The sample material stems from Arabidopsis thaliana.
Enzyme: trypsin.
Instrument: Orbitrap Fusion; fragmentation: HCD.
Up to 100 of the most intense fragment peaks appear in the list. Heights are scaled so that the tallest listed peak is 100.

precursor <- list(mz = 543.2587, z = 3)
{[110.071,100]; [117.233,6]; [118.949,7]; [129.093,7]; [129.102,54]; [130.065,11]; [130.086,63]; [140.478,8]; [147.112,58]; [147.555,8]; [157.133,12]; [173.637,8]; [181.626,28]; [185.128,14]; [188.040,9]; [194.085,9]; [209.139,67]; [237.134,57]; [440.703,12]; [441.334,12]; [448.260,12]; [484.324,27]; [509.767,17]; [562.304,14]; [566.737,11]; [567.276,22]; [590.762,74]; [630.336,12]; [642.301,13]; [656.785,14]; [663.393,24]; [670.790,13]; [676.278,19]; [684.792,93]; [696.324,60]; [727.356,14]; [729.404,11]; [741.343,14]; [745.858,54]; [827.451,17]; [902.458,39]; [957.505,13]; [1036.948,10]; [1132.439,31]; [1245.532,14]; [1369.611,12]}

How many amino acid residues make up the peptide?
13 residues in total.

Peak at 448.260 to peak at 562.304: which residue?
The gap comes to 114.044. The residue that fits is asparagine (N), residue mass 114.043.

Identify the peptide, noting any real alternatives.
HVEEDRNWNMGIK
Posterior probability: 0.99
Next best: none

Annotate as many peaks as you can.
110.071 is imm H, 129.102 is y1-H2O, 130.086 is y1-NH3, 147.112 is y1, 209.139 is a2, 237.134 is b2, 440.703 is b7^2, 448.260 is y4, 509.767 is y8^2, 562.304 is y5, 567.276 is y9^2, 590.762 is b9^2, 676.278 is b11-NH3^2, 684.792 is b11^2, 696.324 is y11^2, 741.343 is b12^2, 745.858 is y12^2

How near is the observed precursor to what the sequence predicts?
The deviation from the calculated m/z of 543.2597 is -1.8 ppm.